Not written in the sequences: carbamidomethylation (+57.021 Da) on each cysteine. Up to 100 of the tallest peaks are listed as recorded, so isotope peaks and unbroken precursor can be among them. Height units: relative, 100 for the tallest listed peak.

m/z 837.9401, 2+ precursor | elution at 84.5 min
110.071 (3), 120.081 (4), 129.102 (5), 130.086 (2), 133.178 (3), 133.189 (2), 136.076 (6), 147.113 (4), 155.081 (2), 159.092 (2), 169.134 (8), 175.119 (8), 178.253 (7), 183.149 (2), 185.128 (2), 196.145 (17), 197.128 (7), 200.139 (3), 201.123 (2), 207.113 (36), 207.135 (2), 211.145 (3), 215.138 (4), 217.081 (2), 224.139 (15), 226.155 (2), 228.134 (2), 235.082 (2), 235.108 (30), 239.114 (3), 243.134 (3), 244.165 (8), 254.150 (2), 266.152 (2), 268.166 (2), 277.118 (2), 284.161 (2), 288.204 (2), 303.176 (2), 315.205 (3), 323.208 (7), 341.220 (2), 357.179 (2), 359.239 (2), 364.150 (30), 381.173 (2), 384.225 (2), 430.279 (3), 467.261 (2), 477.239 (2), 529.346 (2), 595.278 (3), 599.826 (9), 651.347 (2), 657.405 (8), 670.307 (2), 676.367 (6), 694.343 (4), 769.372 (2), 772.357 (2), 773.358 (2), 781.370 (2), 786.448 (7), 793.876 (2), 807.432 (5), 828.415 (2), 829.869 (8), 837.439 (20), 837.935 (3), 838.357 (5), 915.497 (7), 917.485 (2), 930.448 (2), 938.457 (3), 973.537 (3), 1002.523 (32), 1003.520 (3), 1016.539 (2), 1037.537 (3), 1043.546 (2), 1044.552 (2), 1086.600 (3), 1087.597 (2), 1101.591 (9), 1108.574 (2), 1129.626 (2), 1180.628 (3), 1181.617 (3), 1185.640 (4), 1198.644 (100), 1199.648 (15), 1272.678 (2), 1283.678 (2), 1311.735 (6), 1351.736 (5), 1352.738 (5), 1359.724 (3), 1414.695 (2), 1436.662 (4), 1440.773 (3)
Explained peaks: [(1198.64, "y11"), (207.11, "a2"), (1002.52, "y9"), (235.11, "b2"), (364.15, "b3"), (1199.65, "y11 iso1"), (599.83, "y11^2"), (1101.59, "y10"), (169.13, "internal PV-28"), (657.41, "y6"), (175.12, "y1"), (915.50, "y8"), (786.45, "y7"), (197.13, "internal PV"), (1311.74, "y12"), (120.08, "immonium F"), (215.14, "internal EL-28"), (430.28, "y4"), (243.13, "internal EL"), (200.14, "internal QV-28"), (1180.63, "y11-18"), (1003.52, "y9 iso1"), (1440.77, "y13"), (837.94, "prec^2"), (211.15, "internal LP"), (183.15, "internal LP-28"), (359.24, "y3"), (477.24, "b4"), (266.15, "internal PVS-18"), (284.16, "internal PVS"), (228.13, "internal QV"), (670.31, "internal PVSEEQ"), (277.12, "internal FE"), (357.18, "internal EQV"), (217.08, "internal SE"), (529.35, "y5"), (185.13, "internal AI"), (288.20, "y2")]
First choice: SFELPVSEEQVAAIR
P(correct): 99%
Error: +1.9 ppm | Intensity explained: 62% | Residues whose order the peaks leave open: S1-F2

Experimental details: The sample under study is from Moorella thermoacetica ATCC 39073. Recorded for this sample: strain: ATCC 39073. The peptides come from proteins digested with trypsin. Acquired on Orbitrap Fusion Lumos with HCD.